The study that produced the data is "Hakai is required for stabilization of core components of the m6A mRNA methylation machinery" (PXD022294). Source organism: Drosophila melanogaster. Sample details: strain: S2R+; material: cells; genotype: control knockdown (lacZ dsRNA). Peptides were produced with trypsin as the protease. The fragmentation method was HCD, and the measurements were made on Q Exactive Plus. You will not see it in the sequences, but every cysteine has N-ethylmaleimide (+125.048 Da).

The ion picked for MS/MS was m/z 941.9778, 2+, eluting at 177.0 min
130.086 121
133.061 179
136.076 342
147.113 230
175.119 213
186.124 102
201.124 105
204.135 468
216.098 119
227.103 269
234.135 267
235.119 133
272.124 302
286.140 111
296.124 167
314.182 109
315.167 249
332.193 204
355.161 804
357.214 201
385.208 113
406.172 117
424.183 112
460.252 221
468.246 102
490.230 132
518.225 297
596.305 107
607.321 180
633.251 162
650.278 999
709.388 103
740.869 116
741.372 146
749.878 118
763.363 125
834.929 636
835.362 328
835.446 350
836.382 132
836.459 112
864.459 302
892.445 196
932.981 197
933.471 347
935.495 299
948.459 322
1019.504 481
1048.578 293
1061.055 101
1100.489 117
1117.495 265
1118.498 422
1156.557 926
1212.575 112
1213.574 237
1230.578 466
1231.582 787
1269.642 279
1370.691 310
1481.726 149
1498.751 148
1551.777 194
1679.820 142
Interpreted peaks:
147.113 y1
204.135 y2
332.193 y3
460.252 y5
607.321 y6
948.459 y8
1019.504 y9
1156.557 y10
1269.642 y11
1370.691 y12
1498.751 y13
749.878 y13^2
834.929 y15^2
892.445 y16^2
272.124 b3
385.208 b4
864.459 b8
935.495 b9
1048.578 b10
740.869 b13^2
1551.777 b14
1679.820 b15
130.086 y1-NH3
186.124 y2-H2O
314.182 y3-H2O
315.167 y3-NH3
1481.726 y13-NH3
596.305 b6-H2O
709.388 b7-H2O
357.214 a4
836.459 a8
932.981 precursor-H2O^2
933.471 precursor-NH3^2
286.140 int DGL
741.372 b13^2 13C
Proposed peptide: VDGLQTLHAICFGAQGK
Reliability: 99%
Chemical formula: C83H131N23O25S | Precursor error: +0.2 ppm | Backbone bonds with an ion: 16 of 16 | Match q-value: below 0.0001 | Protein's organism: Drosophila melanogaster